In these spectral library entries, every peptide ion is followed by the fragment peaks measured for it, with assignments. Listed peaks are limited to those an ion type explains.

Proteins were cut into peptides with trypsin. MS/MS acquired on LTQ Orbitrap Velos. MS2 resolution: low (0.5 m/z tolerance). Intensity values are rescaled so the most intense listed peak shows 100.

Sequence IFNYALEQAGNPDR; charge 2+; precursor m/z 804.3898
387.2 100 y3
388.2 17 y3 iso1
501.3 66 y4
558.3 95 y5
559.3 26 y5 iso1
609.4 21 b5
629.3 51 y6
630.4 16 y6 iso1
674.5 21 y12^2
705.4 23 b6-NH3
722.5 34 b6
723.5 16 b6 iso1
757.4 56 y7
758.5 33 y7 iso1
834.4 17 b7-NH3
851.4 22 b7
886.4 70 y8
887.4 24 y8 iso1
979.5 28 b8
980.4 16 b8 iso1
999.5 51 y9
1000.5 21 y9 iso1
1033.5 19 b9-NH3
1050.4 57 b9
1051.5 31 b9 iso1
1070.5 33 y10
1071.5 19 y10 iso1
1107.5 44 b10
1108.5 29 b10 iso1
1204.5 18 b11-NH3
1221.5 74 b11
1222.5 57 b11 iso1
Certainty: firm

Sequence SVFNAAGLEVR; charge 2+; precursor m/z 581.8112
187.1 5 b2
274.2 13 y2
334.2 6 b3
403.3 37 y3
404.2 8 y3 iso1
448.2 6 b4
488.9 91 y9^2
501.2 17 b5-H2O
502.3 22 b5-NH3
503.3 4 b5-NH3 iso1
516.4 15 y4
519.3 33 b5
520.3 7 b5 iso1
555.3 12 y5-H2O
572.6 25 parent-H2O^2
573.4 100 y5
574.4 19 y5 iso1
590.3 9 b6
630.4 8 b7-NH3
644.4 77 y6
645.4 21 y6 iso1
715.4 24 y7
716.4 7 y7 iso1
742.5 6 b8-H2O
743.4 11 b8-NH3
760.4 14 b8
761.4 5 b8 iso1
829.5 24 y8
830.5 9 y8 iso1
889.4 6 b9
959.5 5 y9-NH3
976.5 34 y9
977.5 16 y9 iso1
988.6 5 b10
Certainty: firm

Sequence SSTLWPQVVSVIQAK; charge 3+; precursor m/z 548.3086
372.9 18 y7^2
389.3 12 b4
450.4 17 b8^2
459.4 43 y4
460.4 14 y4 iso1
499.9 47 b9^2
534.7 100 y10^2
558.4 20 y5
575.4 40 b5
627.9 24 y11^2
645.4 79 y6
646.5 15 y6 iso1
649.6 13 b12^2
713.6 16 b13^2
735.0 15 y13^2
744.5 30 y7
899.5 17 b8
Certainty: firm

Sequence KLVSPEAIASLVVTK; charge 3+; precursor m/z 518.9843
347.3 25 y3
359.3 23 y7^2
363.3 21 b7^2
419.8 67 b8^2
446.3 47 y4
451.5 100 y9^2
455.4 99 b9^2
555.4 41 b11^2 or y11-H2O^2
559.4 30 y5
646.4 84 y6
647.5 29 y6 iso1
654.4 61 b6 or b13^2
657.8 17 y13^2
717.4 80 y7
718.4 22 y7 iso1
725.4 68 b7
726.4 22 b7 iso1
838.5 29 b8
Certainty: firm